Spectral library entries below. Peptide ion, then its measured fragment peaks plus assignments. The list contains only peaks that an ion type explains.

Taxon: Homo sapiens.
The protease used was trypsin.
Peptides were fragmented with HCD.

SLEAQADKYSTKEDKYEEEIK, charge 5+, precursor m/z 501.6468
101.071=89 [imm(Q)]
102.055=120 [imm(E)]
129.102=376 [y1-H2O]
130.086=93 [y1-NH3]
136.076=171 [imm(Y)]
147.113=155 [y1]
173.128=1000 [a2]
201.123=173 [b2]
260.196=150 [y2]
518.281=32 [y4]
597.299=39 [y14+++]
647.324=55 [y5]
659.320=117 [y16+++]
725.685=40 [y18+++]
749.866=47 [y12++]
810.388=38 [y6]
831.398=42 [y13++]
ID confidence: 99%

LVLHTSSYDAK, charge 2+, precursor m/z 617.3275
110.072=476 [imm(H)]
129.103=421 [y1-H2O]
130.087=229 [y1-NH3]
136.076=69 [imm(Y)]
147.113=396 [y1]
185.165=777 [a2]
200.140=118 [y2-H2O]
201.124=46 [y2-NH3]
213.160=696 [b2]
218.151=1000 [y2]
223.156=147 [internal LH-CO]
239.115=141 [internal HT]
251.151=353 [internal LH]
326.245=43 [b3]
333.178=110 [y3]
350.220=59 [internal VLH]
352.199=66 [internal LHT]
366.130=34 [internal SYD]
435.309=151 [a4]
445.705=290 [y8-H2O++]
454.710=658 [y8++]
463.304=156 [b4]
496.241=71 [y4]
502.247=298 [y9-H2O++]
511.253=347 [y9++]
551.781=44 [y10-H2O++]
560.787=99 [y10++]
564.351=107 [b5]
583.274=103 [y5]
608.324=141 [parent-H2O++]
633.373=31 [b6-H2O]
652.295=32 [y6-H2O]
670.305=354 [y6]
720.405=40 [b7-H2O]
738.418=40 [b7]
753.344=81 [y7-H2O]
771.354=913 [y7]
883.469=36 [b8-H2O]
890.402=117 [y8-H2O]
908.413=568 [y8]
998.499=88 [b9-H2O]
1003.484=54 [y9-H2O]
1016.507=327 [b9]
1021.497=422 [y9]
1087.547=62 [b10]
1120.568=37 [y10]
ID confidence: 99%

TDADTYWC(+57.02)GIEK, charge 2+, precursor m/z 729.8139
129.102=91 [y1-H2O]
130.086=75 [y1-NH3]
136.076=184 [imm(Y)]
147.113=102 [y1]
159.077=63 [internal DA-CO]
159.092=107 [imm(W)]
187.071=145 [internal DA]
189.087=411 [a2]
199.071=81 [b2-H2O]
217.082=1000 [b2]
218.059=48 [internal C(+57.02)G]
237.123=79 [internal TY-CO]
258.145=183 [y2-H2O]
265.118=45 [internal TY]
270.109=132 [b3-H2O]
276.155=154 [y2]
288.119=244 [b3]
302.098=90 [internal DAD]
331.143=126 [internal C(+57.02)GI]
347.117=70 [internal WC(+57.02)]
350.150=53 [internal YW]
385.136=95 [b4-H2O]
389.240=66 [y3]
403.145=114 [b4]
404.137=130 [internal WC(+57.02)G]
446.261=376 [y4]
460.187=90 [internal C(+57.02)GIE]
486.183=65 [b5-H2O]
517.223=67 [internal WC(+57.02)GI]
567.199=51 [internal YWC(+57.02)G]
606.292=486 [y5]
775.346=43 [y6-NH3]
792.371=479 [y6]
955.434=244 [y7]
1056.482=156 [y8]
1171.504=149 [y9]
1242.547=107 [y10]
ID confidence: 99%

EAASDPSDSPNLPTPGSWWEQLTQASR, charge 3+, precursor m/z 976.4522
155.082=100 [internal PG]
159.092=316 [imm(W)]
171.113=144 [internal PT-CO]
173.092=93 [a2]
175.119=247 [y1]
183.077=72 [b2-H2O]
199.108=153 [internal PT]
201.087=147 [b2]
212.103=200 [internal PN]
224.104=68 [internal PGS-H2O]
242.114=158 [internal PGS]
254.114=166 [b3-H2O]
262.152=211 [y2]
272.125=82 [b3]
300.120=118 [internal SDP]
325.188=136 [internal PNL]
333.189=276 [y3]
341.146=69 [b4-H2O]
387.152=158 [internal SDPS]
412.220=70 [internal SPNL]
428.195=91 [internal PGSW]
456.173=95 [b5-H2O]
461.247=250 [y4]
474.184=151 [b5]
562.295=547 [y5]
598.247=116 [internal PSDSPN]
614.275=81 [internal PGSWW]
675.380=285 [y6]
743.312=76 [internal PGSWWE]
764.374=80 [y13-H2O++]
764.868=126 [y13-NH3++]
773.376=1000 [y13++]
803.438=370 [y7]
842.316=122 [b9-H2O]
860.327=221 [b9]
872.433=219 [y15++]
932.481=554 [y8]
1071.420=155 [b11]
1118.561=551 [y9]
1166.494=116 [b12-H2O]
1184.509=293 [b12]
1304.644=129 [y10]
1382.606=97 [b14]
1448.697=88 [y12]
1545.749=404 [y13]
1743.849=172 [y15]
ID confidence: 99%

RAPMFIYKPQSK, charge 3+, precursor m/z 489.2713
104.053=41 [imm(M)]
120.081=1000 [imm(F)]
129.102=858 [y1-H2O]
130.086=115 [y1-NH3]
136.076=475 [imm(Y)]
147.113=139 [y1]
163.103=49 [b3++]
198.123=43 [internal PQ-CO]
216.134=43 [y2-H2O]
226.118=219 [internal PQ]
228.145=174 [b2]
234.144=158 [y2]
292.165=121 [internal YK]
294.179=34 [y5++]
313.150=88 [internal PQS]
325.198=44 [b3]
344.192=28 [y3-H2O]
345.176=31 [y3-NH3]
362.203=33 [y3]
375.710=80 [y6++]
428.243=102 [a4]
432.252=53 [y7++]
441.245=122 [y4-H2O]
442.229=26 [y4-NH3]
456.238=677 [b4]
459.256=994 [y4]
483.598=33 [parent-NH3+++]
569.340=52 [y5-H2O]
575.311=192 [a5]
587.351=202 [y5]
603.306=893 [b5]
688.395=129 [a6]
716.390=270 [b6]
732.404=32 [y6-H2O]
750.413=425 [y6]
851.458=63 [a7]
863.497=97 [y7]
879.453=120 [b7]
1007.548=32 [b8]
1010.563=32 [y8]
ID confidence: 99%